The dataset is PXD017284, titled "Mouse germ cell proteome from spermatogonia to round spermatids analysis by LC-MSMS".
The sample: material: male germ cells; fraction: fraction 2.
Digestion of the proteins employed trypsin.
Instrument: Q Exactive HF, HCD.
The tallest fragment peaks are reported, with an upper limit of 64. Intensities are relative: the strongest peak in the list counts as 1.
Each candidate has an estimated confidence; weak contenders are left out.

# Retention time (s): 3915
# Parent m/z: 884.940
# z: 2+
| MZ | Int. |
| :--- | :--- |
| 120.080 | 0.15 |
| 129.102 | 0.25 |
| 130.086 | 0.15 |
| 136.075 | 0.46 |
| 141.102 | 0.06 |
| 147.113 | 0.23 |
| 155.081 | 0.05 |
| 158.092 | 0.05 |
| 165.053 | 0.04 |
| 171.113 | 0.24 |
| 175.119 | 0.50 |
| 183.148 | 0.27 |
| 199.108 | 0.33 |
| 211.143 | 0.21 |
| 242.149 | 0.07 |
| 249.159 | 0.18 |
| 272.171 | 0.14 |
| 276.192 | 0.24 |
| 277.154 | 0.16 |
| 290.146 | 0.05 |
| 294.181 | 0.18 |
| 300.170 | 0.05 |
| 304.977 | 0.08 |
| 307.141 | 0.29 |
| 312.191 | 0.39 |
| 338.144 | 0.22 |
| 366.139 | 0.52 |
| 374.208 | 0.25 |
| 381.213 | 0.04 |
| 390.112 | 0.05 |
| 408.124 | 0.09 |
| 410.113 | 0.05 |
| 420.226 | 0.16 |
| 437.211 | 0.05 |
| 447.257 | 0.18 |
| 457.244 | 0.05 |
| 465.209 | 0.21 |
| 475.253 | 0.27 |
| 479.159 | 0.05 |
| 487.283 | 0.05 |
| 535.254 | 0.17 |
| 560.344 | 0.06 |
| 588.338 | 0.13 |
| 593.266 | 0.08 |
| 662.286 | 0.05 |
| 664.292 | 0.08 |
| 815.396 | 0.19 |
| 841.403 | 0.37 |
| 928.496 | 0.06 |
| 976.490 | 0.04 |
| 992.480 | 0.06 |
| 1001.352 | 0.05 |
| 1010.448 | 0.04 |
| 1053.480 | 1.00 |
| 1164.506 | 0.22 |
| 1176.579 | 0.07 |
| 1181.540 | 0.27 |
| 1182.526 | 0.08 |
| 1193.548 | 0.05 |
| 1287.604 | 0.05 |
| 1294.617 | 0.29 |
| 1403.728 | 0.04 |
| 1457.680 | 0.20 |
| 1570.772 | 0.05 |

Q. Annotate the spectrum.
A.
175.119 y1
290.146 y2
841.403 y7
1053.480 y9
1181.540 y10
1294.617 y11
1457.680 y12
1570.772 y13
199.108 b2
312.191 b3
475.253 b4
588.338 b5
158.092 y1-NH3
1164.506 y10-NH3
294.181 b3-H2O
457.244 b4-H2O
171.113 a2
447.257 a4
560.344 a5
183.148 internal PI-CO
211.143 internal PI
242.149 internal LQ
249.159 internal IY-CO
277.154 internal IY
374.208 internal PIY
136.075 Y immonium

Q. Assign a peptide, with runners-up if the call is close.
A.
1) TPIYLQPDTYSSLDR	99%

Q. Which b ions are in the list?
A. b2, b3, b4 and b5.